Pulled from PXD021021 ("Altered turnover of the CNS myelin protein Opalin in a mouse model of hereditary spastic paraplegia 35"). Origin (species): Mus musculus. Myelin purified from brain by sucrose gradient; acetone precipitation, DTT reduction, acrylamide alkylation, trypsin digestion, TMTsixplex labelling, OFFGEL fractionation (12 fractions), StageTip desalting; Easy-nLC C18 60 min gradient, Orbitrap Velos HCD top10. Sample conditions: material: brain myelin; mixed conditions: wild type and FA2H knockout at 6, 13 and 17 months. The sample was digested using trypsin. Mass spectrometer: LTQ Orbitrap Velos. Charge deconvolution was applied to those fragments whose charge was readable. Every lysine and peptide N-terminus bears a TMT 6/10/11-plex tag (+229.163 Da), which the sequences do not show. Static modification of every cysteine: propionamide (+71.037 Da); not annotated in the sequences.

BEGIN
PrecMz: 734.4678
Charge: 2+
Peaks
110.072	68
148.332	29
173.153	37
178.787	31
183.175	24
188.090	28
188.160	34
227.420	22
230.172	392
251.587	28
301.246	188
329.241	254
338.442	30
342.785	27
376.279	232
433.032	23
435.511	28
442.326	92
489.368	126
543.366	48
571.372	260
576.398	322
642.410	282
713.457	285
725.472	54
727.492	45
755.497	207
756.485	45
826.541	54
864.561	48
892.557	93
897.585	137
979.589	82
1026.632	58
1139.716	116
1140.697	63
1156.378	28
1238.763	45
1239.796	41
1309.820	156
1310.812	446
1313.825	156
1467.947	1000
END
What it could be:
1. VLEALHSIK (prob. 0.99)
Modified residues: only the fixed ones
Precursor mass error: -1.1 ppm
Bonds covered: 8 of 8
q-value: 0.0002
From protein: Carbonic anhydrase 2 (Ca2, P00920)
Organism: Mus musculus
Order not fixed by the main ion series: none
Fragment annotation: y1 = 376.279 | y2 = 489.368 | y3 = 576.398 | y4 = 713.457 | y5 = 826.541 | y6 = 897.585 | y7 = 1026.632 | y8 = 1139.716 | b1 = 329.241 | b2 = 442.326 | b3 = 571.372 | b4 = 642.410 | b5 = 755.497 | b6 = 892.557 | b7 = 979.589 | a1 = 301.246 | a6 = 864.561 | precursor-H2O 2+ = 725.472 | precursor = 1467.947 | imm(H) = 110.072 | tag ion = 230.172